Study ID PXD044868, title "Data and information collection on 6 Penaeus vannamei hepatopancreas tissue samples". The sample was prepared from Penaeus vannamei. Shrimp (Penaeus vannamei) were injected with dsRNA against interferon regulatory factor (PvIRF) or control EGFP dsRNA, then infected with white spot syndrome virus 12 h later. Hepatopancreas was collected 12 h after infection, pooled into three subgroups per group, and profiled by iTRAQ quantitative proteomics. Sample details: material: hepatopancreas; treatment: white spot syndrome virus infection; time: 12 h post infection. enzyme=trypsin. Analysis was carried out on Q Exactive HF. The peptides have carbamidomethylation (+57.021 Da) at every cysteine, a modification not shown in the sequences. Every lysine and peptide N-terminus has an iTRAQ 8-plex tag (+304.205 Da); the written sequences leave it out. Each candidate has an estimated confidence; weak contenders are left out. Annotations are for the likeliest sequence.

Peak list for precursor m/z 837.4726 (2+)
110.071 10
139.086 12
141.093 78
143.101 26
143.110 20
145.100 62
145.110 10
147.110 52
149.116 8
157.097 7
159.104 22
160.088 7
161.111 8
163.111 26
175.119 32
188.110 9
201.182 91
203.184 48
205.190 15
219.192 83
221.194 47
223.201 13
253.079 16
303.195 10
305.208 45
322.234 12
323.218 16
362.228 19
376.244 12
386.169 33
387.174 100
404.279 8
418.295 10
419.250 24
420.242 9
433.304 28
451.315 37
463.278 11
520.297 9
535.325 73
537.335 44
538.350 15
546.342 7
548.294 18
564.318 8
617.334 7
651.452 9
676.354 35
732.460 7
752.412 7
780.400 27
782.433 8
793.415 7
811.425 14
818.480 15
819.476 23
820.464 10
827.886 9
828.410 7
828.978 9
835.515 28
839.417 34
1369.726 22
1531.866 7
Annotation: 419.250 (b1), 433.304 (y1-H2O), 451.315 (y1), 520.297 (a2), 538.350 (y2), 548.294 (b2), 676.354 (b3), 811.425 (a4), 818.480 (y5-NH3), 835.515 (y5), 839.417 (b4)
Proposed peptides: {"NEQYPSLSK": "90%"}
Modified residues: only the fixed ones
Elemental formula: C60[13C]14H120N18[15N]2O23
Theoretical neutral mass: 1672.9246 Da
Error: +3.6 ppm
Bond coverage: 6 of 8
From protein: SET and MYND domain-containing protein 4 (C7M84_025109, A0A3R7PZ73)
Residues: 286-294
Neutral mass: 1672.931 Da